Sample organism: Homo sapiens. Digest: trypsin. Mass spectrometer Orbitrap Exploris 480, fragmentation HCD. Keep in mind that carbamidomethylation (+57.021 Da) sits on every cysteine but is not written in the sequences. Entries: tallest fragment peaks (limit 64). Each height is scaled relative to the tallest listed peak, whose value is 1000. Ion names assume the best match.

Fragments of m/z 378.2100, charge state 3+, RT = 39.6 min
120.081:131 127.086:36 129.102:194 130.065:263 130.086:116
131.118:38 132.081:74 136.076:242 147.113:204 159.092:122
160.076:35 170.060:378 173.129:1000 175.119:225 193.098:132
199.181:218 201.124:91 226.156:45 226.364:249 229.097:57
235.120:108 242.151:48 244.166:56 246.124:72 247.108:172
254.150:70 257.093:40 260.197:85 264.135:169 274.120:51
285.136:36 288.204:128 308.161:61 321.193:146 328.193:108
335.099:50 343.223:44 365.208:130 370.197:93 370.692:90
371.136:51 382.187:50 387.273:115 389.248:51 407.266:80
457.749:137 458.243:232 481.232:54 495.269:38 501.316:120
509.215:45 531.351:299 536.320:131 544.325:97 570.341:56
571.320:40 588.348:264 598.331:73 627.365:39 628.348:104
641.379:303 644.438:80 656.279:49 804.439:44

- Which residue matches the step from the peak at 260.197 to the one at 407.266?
  Gap 147.069: phenylalanine (F), residue mass 147.068.

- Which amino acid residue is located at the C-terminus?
  Lysine (K).

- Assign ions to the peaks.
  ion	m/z
a2	173.129
y5	641.379
imm. Y	136.076
y7-NH3^2+	458.243
y1	147.113
y1-H2O	129.102
y5^2+	321.193
imm. F	120.081
y1-NH3	130.086
y4	544.325
b2	201.124
y2	260.197
y3	407.266
internal PHF	382.187
y6	804.439
internal PHFL	495.269

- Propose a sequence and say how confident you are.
  SLQYPHFLK
Est. probability: 0.99

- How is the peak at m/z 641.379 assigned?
  Ion: y5. m/z: 641.379. Corresponds to the last 5 residues (PHFLK), charge 1+.

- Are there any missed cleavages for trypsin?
  There are none.

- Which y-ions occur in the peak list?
  y1, y2, y3, y4, y5 and y6.